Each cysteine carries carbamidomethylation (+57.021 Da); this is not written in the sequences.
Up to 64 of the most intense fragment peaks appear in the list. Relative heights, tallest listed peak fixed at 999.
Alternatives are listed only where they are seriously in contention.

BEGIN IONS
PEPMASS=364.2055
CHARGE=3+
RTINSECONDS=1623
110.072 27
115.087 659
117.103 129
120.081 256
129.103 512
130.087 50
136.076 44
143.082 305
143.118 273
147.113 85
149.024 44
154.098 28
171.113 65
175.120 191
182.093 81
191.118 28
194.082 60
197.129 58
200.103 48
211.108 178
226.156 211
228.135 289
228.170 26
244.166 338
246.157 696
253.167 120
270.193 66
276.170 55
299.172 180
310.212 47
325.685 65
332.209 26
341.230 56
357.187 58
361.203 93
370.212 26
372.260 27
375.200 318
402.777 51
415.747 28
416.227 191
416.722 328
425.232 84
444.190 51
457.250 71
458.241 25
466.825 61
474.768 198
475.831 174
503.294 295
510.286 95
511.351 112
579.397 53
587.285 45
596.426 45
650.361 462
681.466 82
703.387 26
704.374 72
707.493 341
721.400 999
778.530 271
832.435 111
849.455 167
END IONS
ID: AAVQAFKEAR - confident, 99%
Monoisotopic mass: 1089.5931 Da
Error: +1.4 ppm
Share of listed intensity explained: 64%
Residues the ladder does not order: none
Marked peaks:
115.09 a2
120.08 immonium F
143.08 b2
143.12 int. AV-CO
171.11 int. AV
175.12 y1
200.10 int. QA
228.14 int. VQ
246.16 y2
276.17 int. FK
299.17 int. AVQ
325.69 y5^2+
357.19 y3-H2O
361.20 y6^2+
370.21 b4
375.20 y3
416.23 y7-H2O^2+
416.72 y7-NH3^2+
425.23 y7^2+
474.77 y8^2+
503.29 y4
510.29 y9^2+
650.36 y5
703.39 y6-H2O
704.37 y6-NH3
721.40 y6
832.44 y7-NH3
849.46 y7

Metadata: The specimen is from Homo sapiens. Digestion protease: trypsin. Fragmented by HCD.